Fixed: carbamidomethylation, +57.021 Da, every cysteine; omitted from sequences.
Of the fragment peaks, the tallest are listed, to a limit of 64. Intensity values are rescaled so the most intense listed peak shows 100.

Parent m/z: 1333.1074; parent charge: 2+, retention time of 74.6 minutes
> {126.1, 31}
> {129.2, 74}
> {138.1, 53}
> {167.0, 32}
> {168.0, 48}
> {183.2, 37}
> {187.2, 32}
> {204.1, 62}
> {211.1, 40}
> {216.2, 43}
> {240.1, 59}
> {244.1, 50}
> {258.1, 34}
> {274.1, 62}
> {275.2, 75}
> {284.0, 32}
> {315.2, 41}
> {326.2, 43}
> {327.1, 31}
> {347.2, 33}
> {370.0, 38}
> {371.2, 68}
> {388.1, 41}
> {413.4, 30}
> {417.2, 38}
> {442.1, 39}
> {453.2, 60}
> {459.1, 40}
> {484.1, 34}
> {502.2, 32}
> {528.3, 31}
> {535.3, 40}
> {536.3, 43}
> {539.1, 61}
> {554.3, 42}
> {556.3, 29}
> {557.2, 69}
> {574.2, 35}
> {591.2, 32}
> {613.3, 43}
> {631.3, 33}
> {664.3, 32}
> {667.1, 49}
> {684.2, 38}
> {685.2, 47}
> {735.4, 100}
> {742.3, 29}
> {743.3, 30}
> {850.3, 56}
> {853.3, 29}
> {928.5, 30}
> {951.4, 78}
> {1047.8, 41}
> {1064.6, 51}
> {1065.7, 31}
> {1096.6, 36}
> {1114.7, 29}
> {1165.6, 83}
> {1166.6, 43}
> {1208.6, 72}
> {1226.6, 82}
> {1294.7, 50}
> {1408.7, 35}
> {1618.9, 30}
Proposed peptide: NTGDADQWCPLLETLTDAEMEKK
Probability correct: 99%
Precursor error: -1.7 ppm
Cleavages seen: 13 of 22
From protein: SWI/SNF-related matrix-associated actin-dependent regulator of chromatin subfamily B member 1 (SMARCB1, Q12824)
Position in protein: 342-364
Protein's organism: Homo sapiens
Measured neutral mass: 2664.200 Da
Identified fragments:
ion	m/z
y2	275.2
y4	535.3
y5	664.3
y6	735.4
y7	850.3
y8	951.4
y9	1064.6
y10	1165.6
y11	1294.7
b2	216.2
b4	388.1
b5	459.1
b6	574.2
y1-18	129.2
b5-17	442.1
b6-18	556.3
b6-17	557.2
b7-18	684.2
y9+i	1065.7
y10+i	1166.6

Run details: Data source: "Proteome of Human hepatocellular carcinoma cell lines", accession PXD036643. The sample under study is from Homo sapiens. Sample conditions: run type: fraction series; strain: HCCLM3; material: cultured cells; health: hepatocellular carcinoma; medium: DMEM with 10% fetal bovine serum; extract: whole-cell lysate tryptic peptides, high-pH reversed-phase fractionated; fraction: 3. The peptides come from proteins digested with trypsin. Instrument: Q Exactive HF, HCD. The fragment scans are low resolution (about ±0.5 m/z).